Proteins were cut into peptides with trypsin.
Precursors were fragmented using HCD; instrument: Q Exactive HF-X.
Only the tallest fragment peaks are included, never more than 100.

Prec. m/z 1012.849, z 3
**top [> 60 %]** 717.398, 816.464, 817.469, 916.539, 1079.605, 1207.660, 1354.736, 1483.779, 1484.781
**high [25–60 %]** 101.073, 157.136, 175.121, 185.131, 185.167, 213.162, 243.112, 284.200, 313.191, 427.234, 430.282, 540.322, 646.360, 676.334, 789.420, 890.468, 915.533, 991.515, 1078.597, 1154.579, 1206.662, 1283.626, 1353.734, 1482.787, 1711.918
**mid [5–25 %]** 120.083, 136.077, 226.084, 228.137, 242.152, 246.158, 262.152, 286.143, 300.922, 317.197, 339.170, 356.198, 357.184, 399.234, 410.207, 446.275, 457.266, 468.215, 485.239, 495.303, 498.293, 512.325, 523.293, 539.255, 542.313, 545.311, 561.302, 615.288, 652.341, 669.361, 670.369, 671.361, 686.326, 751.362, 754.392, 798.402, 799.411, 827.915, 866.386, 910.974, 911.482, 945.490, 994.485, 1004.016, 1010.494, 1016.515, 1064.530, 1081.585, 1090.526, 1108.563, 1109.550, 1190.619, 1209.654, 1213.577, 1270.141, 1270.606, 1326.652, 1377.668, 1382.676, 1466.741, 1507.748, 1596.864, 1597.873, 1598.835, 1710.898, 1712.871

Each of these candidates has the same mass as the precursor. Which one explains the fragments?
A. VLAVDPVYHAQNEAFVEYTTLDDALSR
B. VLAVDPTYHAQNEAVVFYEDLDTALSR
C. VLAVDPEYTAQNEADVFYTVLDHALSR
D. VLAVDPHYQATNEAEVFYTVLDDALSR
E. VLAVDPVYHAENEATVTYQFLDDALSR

Option A, VLAVDPVYHAQNEAFVEYTTLDDALSR. Count of matched b and y ions: 18 for A, 8 for B, 6 for C, 10 for D and 11 for E.

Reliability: 99%
Peak identities: y1+ 175.12; y2+ 262.15; y4+ 446.28; y5+ 561.30; y6+ 676.33; y7+ 789.42; y8+ 890.47; y9+ 991.52; y10+ 1154.58; y11+ 1283.63; y12+ 1382.68; y19++ 1090.53; y22++ 1270.14; b2+ 213.16; b3+ 284.20; b5+ 498.29; b14+ 1507.75; b14++ 754.39; b15++ 827.92; a2+ 185.17; int AVD 286.14; int FVEY 539.26; imm Q 101.07; imm F 120.08; imm Y 136.08
Looks chimeric with: AIQNLEFQYVVATDLAAR, charge 2, m/z 1011.55; its peaks: b2+ 185.13; y2+ 246.16; b3+ 313.19; y3+ 317.20; b4+ 427.23; y4+ 430.28; b5+ 540.32; y5+ 545.31; y6+ 646.36; b6+ 669.36; y7+ 717.40; y8+ 816.46; y9+ 915.53; y10+ 1078.60; y11+ 1206.66; y12+ 1353.73